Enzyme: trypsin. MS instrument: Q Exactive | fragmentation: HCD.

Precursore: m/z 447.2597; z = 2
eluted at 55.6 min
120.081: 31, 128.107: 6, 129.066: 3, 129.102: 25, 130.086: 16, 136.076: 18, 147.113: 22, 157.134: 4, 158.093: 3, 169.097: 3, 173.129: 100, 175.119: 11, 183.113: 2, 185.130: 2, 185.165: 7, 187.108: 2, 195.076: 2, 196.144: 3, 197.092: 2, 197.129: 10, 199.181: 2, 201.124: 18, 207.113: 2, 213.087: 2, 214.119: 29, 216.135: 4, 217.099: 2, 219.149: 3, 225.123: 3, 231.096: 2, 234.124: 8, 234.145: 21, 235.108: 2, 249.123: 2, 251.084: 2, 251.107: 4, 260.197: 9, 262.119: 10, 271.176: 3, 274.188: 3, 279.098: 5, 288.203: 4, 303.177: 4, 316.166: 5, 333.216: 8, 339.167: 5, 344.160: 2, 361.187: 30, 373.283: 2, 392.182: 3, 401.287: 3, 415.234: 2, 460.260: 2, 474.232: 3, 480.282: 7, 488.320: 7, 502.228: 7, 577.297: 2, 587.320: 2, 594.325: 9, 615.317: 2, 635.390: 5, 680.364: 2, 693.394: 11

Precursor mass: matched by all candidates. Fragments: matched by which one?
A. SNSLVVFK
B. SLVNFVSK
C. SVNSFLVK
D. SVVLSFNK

Option B, SLVNFVSK.

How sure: firm
What each peak is:
immonium F	120.08
y1-H2O	129.10
y1-NH3	130.09
y1	147.11
int. VS-H2O	169.10
a2	173.13
b2-H2O	183.11
int. VS	187.11
b2	201.12
int. VN	214.12
y2-H2O	216.14
int. NF-CO	234.12
y2	234.15
int. NF	262.12
y3	333.22
int. VNF	361.19
y4	480.28
y5-NH3	577.30
y5	594.33
y6	693.39